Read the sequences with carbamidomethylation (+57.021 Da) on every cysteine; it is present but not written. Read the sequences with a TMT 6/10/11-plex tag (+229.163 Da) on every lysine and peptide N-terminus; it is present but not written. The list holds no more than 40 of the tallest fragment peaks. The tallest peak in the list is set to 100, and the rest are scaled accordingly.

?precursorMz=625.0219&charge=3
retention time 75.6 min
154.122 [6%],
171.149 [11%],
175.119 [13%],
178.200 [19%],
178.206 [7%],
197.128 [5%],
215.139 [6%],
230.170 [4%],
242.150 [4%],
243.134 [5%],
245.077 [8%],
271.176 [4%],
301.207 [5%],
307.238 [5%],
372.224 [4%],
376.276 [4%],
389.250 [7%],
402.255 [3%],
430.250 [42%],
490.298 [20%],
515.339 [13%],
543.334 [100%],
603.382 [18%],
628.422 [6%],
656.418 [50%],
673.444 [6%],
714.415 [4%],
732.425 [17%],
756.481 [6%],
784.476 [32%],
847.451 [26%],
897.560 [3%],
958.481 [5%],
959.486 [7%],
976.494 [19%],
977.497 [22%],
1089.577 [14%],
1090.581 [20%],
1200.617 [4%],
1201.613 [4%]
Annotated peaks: [(175.119, "y1"), (197.128, "internal IT-18"), (215.139, "internal IT"), (230.170, "cleaved tag"), (242.150, "internal IQ"), (243.134, "internal EL"), (245.077, "internal ED"), (271.176, "y2-17"), (301.207, "b1"), (372.224, "y3-17"), (389.250, "y3"), (402.255, "a2"), (430.250, "b2"), (490.298, "y4"), (515.339, "a3"), (543.334, "b3"), (603.382, "y5"), (628.422, "a4"), (656.418, "b4"), (714.415, "y6-18"), (732.425, "y6"), (756.481, "a5"), (784.476, "b5"), (847.451, "y7"), (897.560, "b6"), (958.481, "y8-18"), (976.494, "y8"), (977.497, "y8 13C"), (1089.577, "y9"), (1200.617, "y10-17"), (1201.613, "y10-17 13C")]
Top hit: AELIQLEDEITTLR
Estimated probability: 99%
Chemical formula: C79[13C]4H142N19[15N]O28
Intensity explained: 85%
Bond coverage: 12 of 13
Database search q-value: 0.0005
Protein match: Tumor protein D53 (Tpd52l1, O54818)
Location: 41-54
Observed mass: 1872.044 Da
Order not shown by the fragments: T12-L13

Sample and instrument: Source species: Mus musculus. Digestion was done with trypsin. The peptide ions were fragmented by HCD; the mass spectrometer was Orbitrap Fusion Lumos.